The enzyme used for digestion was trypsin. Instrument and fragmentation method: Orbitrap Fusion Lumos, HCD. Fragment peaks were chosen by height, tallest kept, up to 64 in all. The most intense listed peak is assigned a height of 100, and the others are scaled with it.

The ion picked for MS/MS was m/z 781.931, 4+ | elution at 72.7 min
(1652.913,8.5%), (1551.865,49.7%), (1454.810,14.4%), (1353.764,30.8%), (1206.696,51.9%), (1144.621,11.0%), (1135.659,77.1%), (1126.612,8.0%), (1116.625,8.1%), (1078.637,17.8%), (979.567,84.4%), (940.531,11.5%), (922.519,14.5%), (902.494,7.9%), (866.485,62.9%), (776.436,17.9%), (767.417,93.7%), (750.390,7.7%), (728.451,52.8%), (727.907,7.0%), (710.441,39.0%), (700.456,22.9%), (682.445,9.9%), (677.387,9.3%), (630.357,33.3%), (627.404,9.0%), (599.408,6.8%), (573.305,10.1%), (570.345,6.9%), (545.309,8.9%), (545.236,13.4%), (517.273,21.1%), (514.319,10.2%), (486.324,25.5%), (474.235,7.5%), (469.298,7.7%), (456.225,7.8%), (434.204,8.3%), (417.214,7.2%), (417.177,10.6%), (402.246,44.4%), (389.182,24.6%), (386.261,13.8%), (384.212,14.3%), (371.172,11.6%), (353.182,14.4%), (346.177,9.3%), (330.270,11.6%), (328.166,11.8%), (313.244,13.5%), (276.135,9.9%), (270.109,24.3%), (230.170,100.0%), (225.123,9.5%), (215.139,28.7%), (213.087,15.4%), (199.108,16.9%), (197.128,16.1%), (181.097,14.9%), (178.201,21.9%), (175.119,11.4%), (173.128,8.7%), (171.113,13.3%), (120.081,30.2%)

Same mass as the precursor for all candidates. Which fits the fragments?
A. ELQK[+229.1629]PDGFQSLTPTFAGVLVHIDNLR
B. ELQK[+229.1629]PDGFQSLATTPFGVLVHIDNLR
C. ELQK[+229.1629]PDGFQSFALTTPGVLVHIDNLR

Chosen: A (ELQK[+229.1629]PDGFQSLTPTFAGVLVHIDNLR). For the b and y ions, the match counts are 21 for A, 14 for B and 13 for C.

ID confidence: firm
Identified fragments:
120.081 → imm F
171.113 → int. TP-CO
175.119 → y1+
181.097 → int. TP-H2O
199.108 → int. TP
213.087 → int. PD
215.139 → a2+
225.123 → b2-H2O+
230.170 → cleaved tag
270.109 → int. PDG
276.135 → int. FQ
328.166 → int. PTF-H2O
346.177 → int. PTF
353.182 → b3-H2O+
384.212 → y6++
402.246 → y3+
417.177 → int. PDGF
417.214 → int. PTFA
474.235 → int. PTFAG
486.324 → int. QK[+229.1629]
517.273 → y4+
545.236 → int. PDGFQ
570.345 → int. K[+229.1629]PD
573.305 → int. PTFAGV
599.408 → int. LQK[+229.1629]
630.357 → y5+
677.387 → y12++
700.456 → a4+
710.441 → b4-H2O+
727.907 → y13++
728.451 → b4+
750.390 → y6-NH3+
767.417 → y6+
776.436 → y14++
866.485 → y7+
922.519 → b6-H2O+
940.531 → b6+
979.567 → y8+
1078.637 → y9+
1116.625 → a8+
1126.612 → b8-H2O+
1135.659 → y10+
1144.621 → b8+
1206.696 → y11+
1353.764 → y12+
1454.810 → y13+
1551.865 → y14+
1652.913 → y15+